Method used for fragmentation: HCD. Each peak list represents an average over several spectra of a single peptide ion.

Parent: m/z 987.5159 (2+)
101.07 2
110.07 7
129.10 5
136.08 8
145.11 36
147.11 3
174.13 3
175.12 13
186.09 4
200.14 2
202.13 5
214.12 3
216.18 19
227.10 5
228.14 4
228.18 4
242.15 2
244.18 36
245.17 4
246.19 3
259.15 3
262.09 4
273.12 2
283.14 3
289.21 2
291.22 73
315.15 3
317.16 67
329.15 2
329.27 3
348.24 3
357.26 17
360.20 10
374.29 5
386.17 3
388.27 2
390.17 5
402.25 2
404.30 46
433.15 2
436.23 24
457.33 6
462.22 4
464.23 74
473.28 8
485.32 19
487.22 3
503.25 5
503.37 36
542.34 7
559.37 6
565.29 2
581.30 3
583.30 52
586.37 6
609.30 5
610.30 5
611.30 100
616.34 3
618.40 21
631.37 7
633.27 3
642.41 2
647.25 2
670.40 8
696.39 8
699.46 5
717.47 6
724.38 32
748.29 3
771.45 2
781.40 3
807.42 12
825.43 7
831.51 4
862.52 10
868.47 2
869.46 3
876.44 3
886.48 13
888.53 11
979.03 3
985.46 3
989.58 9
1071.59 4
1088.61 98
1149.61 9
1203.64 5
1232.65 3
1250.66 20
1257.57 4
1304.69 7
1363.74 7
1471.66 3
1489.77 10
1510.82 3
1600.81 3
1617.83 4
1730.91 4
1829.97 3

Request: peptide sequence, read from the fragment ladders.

Precursor: m/z 987.5159; charge: 2+; neutral mass: 1973.017 Da.

Start at 19.018 (water plus a proton) and follow the y series from the C-terminus:
y1 291.22: +272.20 = K(+144.10)
y2 404.30: +113.08 = L/I
y3 503.37: +99.07 = V
y4 618.40: +115.03 = D
y5 717.47: +99.07 = V
y6 831.51: +114.04 = N
y7 888.53: +57.02 = G
y8 989.58: +101.05 = T
y? 1149.61: +160.03 = possibly C + G
y? 1250.66: +101.05 = T
y? 1363.74: +113.08 = L/I
y? 1510.82: +147.08 = F
Delta (MH+ - last y): 463.20 = a gap, not read here

b ladder, read from the N-terminal end, beginning with a proton (1.007):
b1 202.13: +201.12 = G with the terminal +144.10
b2 317.16: +115.03 = D
b3 464.23: +147.07 = F
b4 611.30: +147.07 = F
b5 724.38: +113.08 = L/I
b6 825.43: +101.05 = T
b? 985.46: +160.03 = possibly C + G
b? 1257.57: +272.11 = a gap, not read here
b? 1471.66: +214.09 = possibly D + V
MH+ minus water minus the last b ion: 484.35 = a gap, not read here

Sequence with mass gaps: [+144.1021]-GDFFLT[gap 160.03]TGNVDVLK[+144.1021]. Read L as L or I.

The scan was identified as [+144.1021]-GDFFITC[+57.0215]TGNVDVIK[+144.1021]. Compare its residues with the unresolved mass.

Gap 160.03 -> C[+57.0215] (160.031)
The peptide's calculated mass is 1973.017 Da.

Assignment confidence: 0.99
Peak labels:
  145.11 intact tag
  174.13 a1
  202.13 b1
  214.12 internal-NV
  262.09 internal-TC[+57.0215]
  273.12 internal-TGN
  291.22 y1
  317.16 b2
  329.15 internal-NVD
  386.17 internal-GNVD
  404.30 y2
  433.15 internal-C[+57.0215]TGN
  436.23 a3
  464.23 b3
  503.37 y3
  583.30 a4
  611.30 b4
  618.40 y4
  696.39 a5
  699.46 y5-18
  717.47 y5
  724.38 b5
  807.42 b6-18
  825.43 b6
  831.51 y6
  888.53 y7
  985.46 b7
  989.58 y8
  1149.61 y9
  1232.65 y10-18
  1250.66 y10
  1257.57 b10
  1363.74 y11
  1471.66 b12
  1510.82 y12